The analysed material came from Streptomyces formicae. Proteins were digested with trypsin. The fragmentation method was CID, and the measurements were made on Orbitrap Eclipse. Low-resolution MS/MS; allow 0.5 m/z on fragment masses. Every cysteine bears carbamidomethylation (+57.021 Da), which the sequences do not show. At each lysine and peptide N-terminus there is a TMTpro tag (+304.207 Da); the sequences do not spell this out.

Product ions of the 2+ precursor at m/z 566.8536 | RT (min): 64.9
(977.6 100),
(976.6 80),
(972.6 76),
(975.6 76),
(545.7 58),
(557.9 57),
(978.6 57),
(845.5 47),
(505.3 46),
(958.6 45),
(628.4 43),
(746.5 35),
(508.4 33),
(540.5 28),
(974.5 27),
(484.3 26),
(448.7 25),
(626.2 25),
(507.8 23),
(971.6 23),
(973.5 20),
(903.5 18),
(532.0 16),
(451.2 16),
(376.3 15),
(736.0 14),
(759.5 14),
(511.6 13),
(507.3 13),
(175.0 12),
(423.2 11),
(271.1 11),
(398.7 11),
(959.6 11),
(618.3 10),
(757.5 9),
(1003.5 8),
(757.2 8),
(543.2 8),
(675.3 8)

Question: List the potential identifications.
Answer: AEIGAVLR, 99%

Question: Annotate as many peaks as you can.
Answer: y1 +R (175.0), y6 (628.4), y7 +E (757.5), b1 +A (376.3), b2 +E (505.3), b3 +I (618.3), b4 +G (675.3), b5 +A (746.5), b6 +V (845.5), b7 +L (958.6), y2-NH3 (271.1), prec-H2O(2+) (557.9), b7+i (959.6)